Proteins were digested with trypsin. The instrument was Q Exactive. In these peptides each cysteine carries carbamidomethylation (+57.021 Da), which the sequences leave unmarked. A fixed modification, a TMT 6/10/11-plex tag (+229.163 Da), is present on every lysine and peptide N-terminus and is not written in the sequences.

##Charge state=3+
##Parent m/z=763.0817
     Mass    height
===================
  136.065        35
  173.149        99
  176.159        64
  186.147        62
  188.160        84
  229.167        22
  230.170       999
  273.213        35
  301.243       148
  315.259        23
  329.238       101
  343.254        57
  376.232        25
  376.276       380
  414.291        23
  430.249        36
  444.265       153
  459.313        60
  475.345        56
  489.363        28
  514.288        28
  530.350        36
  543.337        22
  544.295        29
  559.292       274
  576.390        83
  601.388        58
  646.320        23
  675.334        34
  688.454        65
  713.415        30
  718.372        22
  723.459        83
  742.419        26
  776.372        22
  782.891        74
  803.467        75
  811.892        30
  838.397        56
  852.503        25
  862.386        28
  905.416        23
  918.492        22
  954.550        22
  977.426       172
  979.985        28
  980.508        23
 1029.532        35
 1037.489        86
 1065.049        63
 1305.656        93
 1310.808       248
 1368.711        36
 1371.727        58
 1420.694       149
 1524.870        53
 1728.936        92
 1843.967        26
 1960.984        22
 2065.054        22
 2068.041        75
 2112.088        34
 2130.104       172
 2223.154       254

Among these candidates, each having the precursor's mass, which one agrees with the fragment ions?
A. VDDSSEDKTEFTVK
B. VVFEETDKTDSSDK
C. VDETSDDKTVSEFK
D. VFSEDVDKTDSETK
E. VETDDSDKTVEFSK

A, i.e. VDDSSEDKTEFTVK.

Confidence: very strong, 99%
Labelled peaks:
230.170: tag ion
376.276: y1
559.292: b3
1310.808: y7
977.426: b7
444.265: b2
301.243: a1
329.238: b1
1728.936: y11
576.390: y3
723.459: y4
782.891: b10++
475.345: y2
713.415: y8++
1843.967: y12
852.503: y5
646.320: b4
718.372: b9++